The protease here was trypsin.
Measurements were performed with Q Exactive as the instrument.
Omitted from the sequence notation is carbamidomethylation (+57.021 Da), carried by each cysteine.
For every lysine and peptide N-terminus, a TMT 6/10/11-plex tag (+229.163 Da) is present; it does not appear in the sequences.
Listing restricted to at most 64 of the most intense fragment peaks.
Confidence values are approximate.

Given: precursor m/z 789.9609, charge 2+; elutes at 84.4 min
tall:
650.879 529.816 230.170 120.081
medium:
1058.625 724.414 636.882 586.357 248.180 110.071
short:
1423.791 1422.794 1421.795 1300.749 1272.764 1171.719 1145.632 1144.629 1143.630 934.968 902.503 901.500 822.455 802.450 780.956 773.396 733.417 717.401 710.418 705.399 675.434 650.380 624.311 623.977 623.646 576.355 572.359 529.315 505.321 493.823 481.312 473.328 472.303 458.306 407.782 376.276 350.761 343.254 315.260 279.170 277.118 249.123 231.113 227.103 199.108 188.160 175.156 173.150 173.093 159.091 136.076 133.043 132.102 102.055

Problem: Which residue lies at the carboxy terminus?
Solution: Residue: leucine or isoleucine (L/I).

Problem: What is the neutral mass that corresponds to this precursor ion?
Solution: Neutral mass: 1577.907 Da; formula: (m/z − 1.00728) × 2.

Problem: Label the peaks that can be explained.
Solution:
  132.102 y1
  279.170 y2
  343.254 b1
  472.303 b4²⁺
  1058.625 b5
  529.816 b5²⁺
  1171.719 b6
  586.357 b6²⁺
  1300.749 b7
  650.879 b7²⁺
  724.414 b8²⁺
  315.260 a1
  1272.764 a7
  780.956 precursor-H2O²⁺
  249.123 EF-CO internal
  277.118 EF internal
  102.055 immonium E
  120.081 immonium F
  230.170 whole tag

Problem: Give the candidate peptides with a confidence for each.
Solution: LKNEDLEFL
P(correct): 0.99
Alternatives: n/a

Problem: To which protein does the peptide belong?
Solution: Complement factor B (CFB, A0A8C0RS56), residues 789 to 797.

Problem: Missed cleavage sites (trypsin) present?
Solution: The peptide has 1, after K2.

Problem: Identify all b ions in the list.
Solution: b1, b4, b5, b6, b7 and b8.